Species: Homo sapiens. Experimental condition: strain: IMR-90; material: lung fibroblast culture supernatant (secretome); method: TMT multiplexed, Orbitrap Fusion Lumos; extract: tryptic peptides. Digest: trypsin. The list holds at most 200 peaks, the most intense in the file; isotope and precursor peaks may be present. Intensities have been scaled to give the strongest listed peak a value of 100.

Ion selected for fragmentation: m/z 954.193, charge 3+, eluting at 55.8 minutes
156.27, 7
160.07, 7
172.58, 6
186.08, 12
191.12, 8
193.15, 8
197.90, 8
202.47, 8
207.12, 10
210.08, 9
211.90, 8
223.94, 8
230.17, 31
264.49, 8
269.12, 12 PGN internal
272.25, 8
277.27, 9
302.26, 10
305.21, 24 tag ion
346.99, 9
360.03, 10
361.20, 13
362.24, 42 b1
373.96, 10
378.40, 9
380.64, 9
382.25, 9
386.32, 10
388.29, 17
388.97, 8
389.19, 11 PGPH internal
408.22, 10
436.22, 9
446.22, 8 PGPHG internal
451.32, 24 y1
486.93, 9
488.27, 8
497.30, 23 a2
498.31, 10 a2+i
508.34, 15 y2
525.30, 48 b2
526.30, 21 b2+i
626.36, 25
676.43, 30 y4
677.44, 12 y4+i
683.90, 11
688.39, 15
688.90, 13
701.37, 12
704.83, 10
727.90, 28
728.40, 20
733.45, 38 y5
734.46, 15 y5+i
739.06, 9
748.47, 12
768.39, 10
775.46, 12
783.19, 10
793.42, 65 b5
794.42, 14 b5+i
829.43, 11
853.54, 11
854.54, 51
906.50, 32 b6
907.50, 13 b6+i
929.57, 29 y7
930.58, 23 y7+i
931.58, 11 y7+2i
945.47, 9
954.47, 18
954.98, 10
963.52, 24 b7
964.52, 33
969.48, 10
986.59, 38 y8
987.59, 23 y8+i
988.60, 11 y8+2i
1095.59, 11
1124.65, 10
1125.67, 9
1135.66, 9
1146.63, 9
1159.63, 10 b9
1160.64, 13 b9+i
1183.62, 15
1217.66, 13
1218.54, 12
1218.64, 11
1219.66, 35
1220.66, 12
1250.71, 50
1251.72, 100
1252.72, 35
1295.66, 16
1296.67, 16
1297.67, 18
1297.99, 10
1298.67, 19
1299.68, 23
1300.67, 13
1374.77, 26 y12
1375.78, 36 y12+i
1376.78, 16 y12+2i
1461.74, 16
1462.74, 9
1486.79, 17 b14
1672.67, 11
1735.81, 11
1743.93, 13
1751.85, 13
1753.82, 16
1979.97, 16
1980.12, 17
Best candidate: (tmtpro)-GYPGNIGPVGAAGAPGPHGPVGPAGK(tmtpro) (secure, 99%)
Modifications: a TMTpro tag on the N-terminus and a TMTpro tag on K26 | Elemental formula: C117[13C]14H204N32[15N]4O35 | Calculated monoisotopic mass: 2859.5641 Da | Cleavages seen: 13 of 25 | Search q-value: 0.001 | Protein's organism: Homo sapiens | Observed mass: 2859.557 Da